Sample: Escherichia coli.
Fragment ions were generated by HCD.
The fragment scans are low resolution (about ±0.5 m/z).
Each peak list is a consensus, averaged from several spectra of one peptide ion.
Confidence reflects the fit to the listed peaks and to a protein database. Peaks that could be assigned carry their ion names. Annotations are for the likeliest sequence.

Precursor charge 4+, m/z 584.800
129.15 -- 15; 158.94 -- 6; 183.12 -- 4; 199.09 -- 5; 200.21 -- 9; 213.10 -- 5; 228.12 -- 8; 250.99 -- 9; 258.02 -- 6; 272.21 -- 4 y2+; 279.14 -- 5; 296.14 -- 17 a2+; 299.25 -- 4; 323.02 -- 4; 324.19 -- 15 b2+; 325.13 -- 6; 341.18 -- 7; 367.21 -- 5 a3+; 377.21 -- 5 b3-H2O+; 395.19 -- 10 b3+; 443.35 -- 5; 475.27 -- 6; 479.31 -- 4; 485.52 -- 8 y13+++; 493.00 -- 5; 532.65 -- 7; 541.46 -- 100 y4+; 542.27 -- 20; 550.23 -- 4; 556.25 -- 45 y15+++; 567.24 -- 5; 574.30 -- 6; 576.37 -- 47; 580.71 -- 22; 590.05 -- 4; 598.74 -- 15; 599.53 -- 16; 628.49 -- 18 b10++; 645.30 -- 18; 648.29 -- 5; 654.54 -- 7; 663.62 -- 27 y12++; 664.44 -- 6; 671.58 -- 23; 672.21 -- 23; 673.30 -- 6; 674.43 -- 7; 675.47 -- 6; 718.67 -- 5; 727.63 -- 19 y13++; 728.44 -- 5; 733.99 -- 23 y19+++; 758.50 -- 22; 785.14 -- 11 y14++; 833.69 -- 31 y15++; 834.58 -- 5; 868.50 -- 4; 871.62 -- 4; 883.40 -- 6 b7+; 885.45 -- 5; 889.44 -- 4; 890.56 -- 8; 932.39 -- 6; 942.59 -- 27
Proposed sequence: HWAFEPDKEDPVSSLGIRPR
Assignment confidence: 0.99
Theoretical neutral mass: 2335.1709 Da | Explained intensity: 43% | Cleavages seen: 10 of 19 | From protein: Regulator of sigma-E protease RseP (rseP, P0AEH1) | Position in protein: 199-218 | Species: Escherichia coli | Residues the ladder does not order: F4-E5, E9-D10, P11-G16, I17-R18, P19-R20